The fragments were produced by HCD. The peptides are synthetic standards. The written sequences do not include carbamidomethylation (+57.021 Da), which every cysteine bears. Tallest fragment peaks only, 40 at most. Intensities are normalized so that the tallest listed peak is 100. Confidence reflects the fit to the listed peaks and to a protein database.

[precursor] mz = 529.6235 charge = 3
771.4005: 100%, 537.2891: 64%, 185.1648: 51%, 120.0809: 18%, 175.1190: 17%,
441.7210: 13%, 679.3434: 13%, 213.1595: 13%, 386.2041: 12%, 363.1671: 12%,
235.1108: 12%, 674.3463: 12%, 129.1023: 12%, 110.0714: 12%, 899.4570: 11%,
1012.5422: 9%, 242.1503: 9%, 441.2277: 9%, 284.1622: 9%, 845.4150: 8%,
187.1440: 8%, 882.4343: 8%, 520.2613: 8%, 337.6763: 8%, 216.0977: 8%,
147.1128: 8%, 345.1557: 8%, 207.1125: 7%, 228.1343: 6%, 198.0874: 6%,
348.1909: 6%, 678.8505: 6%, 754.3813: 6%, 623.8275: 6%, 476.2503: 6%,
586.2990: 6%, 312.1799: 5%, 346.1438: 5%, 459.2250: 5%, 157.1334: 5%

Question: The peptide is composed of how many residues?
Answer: It contains 13 residues.

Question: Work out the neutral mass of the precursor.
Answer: With 1.00728 as the proton mass, (m/z − 1.00728) × 3 = 1585.849 Da.

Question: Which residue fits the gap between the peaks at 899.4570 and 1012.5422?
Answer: The difference is 113.0852, which corresponds to leucine or isoleucine (L/I), residue mass 113.0841.

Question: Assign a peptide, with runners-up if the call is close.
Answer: IVQSFLQPHPQHR
P(correct): 99%
Other candidates: none found

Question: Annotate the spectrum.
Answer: imm. H (110.0714); imm. F (120.0809); y(1) (175.1190); a(2) (185.1648); internal QS-H2O (198.0874); b(2) (213.1595); internal QS (216.0977); internal VQ (228.1343); internal LQ (242.1503); y(2) (312.1799); y(5)(2+) (337.6763); internal QSF-H2O (345.1557); internal SFL (348.1909); internal QSF (363.1671); y(6)(2+) (386.2041); y(7)-NH3(2+) (441.7210); internal QSFL (476.2503); y(4)-NH3 (520.2613); y(4) (537.2891); y(10)(2+) (623.8275); y(5) (674.3463); y(11)-H2O(2+) (678.8505); y(11)-NH3(2+) (679.3434); y(6)-NH3 (754.3813); y(6) (771.4005); y(7)-NH3 (882.4343); y(7) (899.4570); y(8) (1012.5422)

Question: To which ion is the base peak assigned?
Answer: The signal at m/z 771.4005 is annotated y(6): the last 6 residues (PHPQHR), charge 1+.